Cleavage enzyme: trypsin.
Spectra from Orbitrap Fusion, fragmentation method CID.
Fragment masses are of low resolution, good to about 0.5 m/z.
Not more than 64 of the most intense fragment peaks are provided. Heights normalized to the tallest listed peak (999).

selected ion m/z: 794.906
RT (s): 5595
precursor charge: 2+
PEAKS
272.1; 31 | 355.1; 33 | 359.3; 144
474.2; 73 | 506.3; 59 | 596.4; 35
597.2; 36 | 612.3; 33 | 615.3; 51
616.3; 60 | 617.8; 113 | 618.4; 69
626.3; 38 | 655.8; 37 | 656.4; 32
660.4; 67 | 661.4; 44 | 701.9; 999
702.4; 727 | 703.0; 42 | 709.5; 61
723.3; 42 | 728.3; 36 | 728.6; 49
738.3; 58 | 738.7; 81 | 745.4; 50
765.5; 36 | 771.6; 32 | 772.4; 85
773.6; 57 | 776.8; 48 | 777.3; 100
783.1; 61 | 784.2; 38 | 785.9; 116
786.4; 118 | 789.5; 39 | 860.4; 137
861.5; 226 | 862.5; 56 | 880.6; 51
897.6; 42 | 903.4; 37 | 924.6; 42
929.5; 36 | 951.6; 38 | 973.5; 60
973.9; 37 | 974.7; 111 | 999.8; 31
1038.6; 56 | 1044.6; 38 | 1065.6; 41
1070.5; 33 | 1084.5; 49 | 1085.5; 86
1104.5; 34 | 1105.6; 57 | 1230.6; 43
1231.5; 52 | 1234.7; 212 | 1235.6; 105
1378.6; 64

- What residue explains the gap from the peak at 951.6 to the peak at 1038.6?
  It works out to 87.0, which fits serine (S) (residue mass 87.0).

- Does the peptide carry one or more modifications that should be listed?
  No, none to report.

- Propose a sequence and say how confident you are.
  SVPAPVSAGMSVFSPR, 99%

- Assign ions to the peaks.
    701.9 y14++
  1234.7 y12
  359.3 y3
  785.9 p-H2O++
  617.8 y12++
  1235.6 y12 M+1
  709.5 b8
  506.3 y4
  1038.6 y10
  1230.6 b13
  897.6 b10
  1065.6 b12-H2O
  951.6 y9
  272.1 y2

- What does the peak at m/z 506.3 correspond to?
  The peak at m/z 506.3 is the ion y4, which here means the last 4 residues (FSPR), charge 1+.

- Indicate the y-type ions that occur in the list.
  y2, y3, y4, y9, y10, y12 and y14.

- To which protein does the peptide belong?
  glycerol kinase (AB1Y20_011420, A0AB34IQ28), residues 491 to 506.

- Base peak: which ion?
  At m/z 701.9 the ion is y14++, which denotes the last 14 residues (PAPVSAGMSVFSPR), charge 2+.